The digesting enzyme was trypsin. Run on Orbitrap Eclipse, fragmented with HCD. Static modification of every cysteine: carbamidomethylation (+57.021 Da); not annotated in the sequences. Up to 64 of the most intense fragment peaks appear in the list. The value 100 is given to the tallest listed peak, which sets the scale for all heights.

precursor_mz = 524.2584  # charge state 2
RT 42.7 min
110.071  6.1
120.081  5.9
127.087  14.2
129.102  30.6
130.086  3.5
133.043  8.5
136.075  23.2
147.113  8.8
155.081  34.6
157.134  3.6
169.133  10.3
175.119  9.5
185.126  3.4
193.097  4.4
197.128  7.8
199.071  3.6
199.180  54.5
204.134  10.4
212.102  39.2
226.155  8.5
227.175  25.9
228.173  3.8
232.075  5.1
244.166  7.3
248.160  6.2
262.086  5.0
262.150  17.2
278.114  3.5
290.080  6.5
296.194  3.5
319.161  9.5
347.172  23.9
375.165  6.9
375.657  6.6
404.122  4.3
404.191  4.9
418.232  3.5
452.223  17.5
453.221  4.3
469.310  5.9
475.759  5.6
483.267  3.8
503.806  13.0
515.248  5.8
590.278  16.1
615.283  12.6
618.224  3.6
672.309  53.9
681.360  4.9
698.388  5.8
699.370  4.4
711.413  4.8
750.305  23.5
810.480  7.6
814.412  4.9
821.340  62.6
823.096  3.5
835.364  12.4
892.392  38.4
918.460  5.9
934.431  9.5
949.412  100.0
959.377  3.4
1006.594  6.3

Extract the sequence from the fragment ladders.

At charge 2+, a precursor m/z of 524.2584 gives a neutral mass of 1046.502 Da.

y ladder as read from the C-terminus, with water plus a proton (19.018) as the base:
y1 147.113: +128.095 = K
y2 204.134: +57.021 = G
y3 319.161: +115.027 = D
y4 418.232: +99.071 = V
y6 590.278: +172.046 = a gap (could be D + G, in either order)
y7 750.305: +160.027 = C(+57.02)
y8 821.340: +71.035 = A
y9 934.431: +113.091 = L/I
From the last y ion to the intact peptide (MH+): 113.08 = L/I

That gives LLAC<172.046>VDGK; these steps do not settle the rest. L = Leu or Ile.

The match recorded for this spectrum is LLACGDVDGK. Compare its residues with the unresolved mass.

GD accounts for the 172.046 gap (calc. 172.048).
Calculated mass 1046.507 Da; observed 1046.502 Da.

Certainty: 0.99
Peaks accounted for:
821.34 y8
199.18 a2
129.10 y1-H2O
227.18 b2
750.31 y7
590.28 y6
204.13 y2
934.43 y9
319.16 y3
147.11 y1
133.04 immonium C(cam)
375.66 y7(2+)
404.12 internal-ACGD
418.23 y4
130.09 y1-NH3